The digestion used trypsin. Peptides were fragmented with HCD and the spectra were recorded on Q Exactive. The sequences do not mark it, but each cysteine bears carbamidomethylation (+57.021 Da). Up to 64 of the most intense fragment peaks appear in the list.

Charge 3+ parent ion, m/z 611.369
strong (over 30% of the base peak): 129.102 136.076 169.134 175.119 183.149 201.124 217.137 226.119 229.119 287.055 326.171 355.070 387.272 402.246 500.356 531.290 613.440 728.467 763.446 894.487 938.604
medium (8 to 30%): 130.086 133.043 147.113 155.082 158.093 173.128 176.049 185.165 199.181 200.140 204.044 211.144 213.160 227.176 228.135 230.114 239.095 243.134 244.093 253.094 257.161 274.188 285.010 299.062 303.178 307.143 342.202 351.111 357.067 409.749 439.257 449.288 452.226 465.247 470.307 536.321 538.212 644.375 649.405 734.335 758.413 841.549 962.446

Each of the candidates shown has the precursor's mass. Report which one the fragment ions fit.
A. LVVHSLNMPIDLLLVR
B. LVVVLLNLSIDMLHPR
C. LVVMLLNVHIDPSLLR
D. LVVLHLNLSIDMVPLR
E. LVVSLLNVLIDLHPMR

A fits best.

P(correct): 99%
Peak annotations:
175.119 y_1
274.188 y_2
387.272 y_3
500.356 y_4
613.440 y_5
728.467 y_6
841.549 y_7
938.604 y_8
213.160 b_2
449.288 b_4
536.321 b_5
649.405 b_6
763.446 b_7
894.487 b_8
158.093 y_1-NH3
257.161 y_2-NH3
185.165 a_2
326.171 internal PID
342.202 internal IDL
439.257 internal PIDL
452.226 internal HSLN